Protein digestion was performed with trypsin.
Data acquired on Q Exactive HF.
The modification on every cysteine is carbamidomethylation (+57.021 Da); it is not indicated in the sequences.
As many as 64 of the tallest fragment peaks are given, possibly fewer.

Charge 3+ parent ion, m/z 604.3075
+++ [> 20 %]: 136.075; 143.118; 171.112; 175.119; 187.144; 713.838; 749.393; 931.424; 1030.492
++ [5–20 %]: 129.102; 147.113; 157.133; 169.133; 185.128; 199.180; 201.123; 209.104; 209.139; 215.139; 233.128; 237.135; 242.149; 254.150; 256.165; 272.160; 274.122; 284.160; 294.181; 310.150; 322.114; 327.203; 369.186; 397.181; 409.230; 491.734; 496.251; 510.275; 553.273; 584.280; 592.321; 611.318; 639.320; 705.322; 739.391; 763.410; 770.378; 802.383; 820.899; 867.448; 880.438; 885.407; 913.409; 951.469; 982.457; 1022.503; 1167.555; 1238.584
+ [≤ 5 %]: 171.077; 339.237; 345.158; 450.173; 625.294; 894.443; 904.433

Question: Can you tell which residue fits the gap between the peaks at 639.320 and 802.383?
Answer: The match is tyrosine (Y): gap 163.063, residue mass 163.063.

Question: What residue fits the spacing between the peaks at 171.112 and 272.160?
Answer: They sit 101.048 apart, and that matches threonine (T) (residue mass 101.048).

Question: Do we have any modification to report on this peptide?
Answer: Nope.

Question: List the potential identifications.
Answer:
1. GITISTAHVEYETPHR [almost certain]

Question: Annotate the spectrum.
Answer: 136.08: imm. Y, 143.12: a2, 171.11: b2, 175.12: y1, 187.14: int(IT-CO), 201.12: int(IS), 209.10: int(AH), 209.14: int(HV-CO), 215.14: int(IT), 237.14: int(HV), 254.15: b3-H2O, 272.16: b3, 310.15: int(TAH), 397.18: int(STAH), 409.23: y3, 510.28: y4, 584.28: y9++, 639.32: y5, 705.32: y12-NH3++, 713.84: y12++, 763.41: b8-H2O, 770.38: y13++, 802.38: y6, 820.90: y14++, 913.41: y7-H2O, 931.42: y7, 1030.49: y8, 1167.56: y9, 1238.58: y10

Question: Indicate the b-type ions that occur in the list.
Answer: b2 and b3.

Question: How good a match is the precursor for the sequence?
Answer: The error is -0.2 ppm, given a calculated m/z of 604.3076.

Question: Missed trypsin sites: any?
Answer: Zero.

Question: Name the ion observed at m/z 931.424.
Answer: Peak m/z 931.424 -> y7: the last 7 residues (EYETPHR), charge 1+.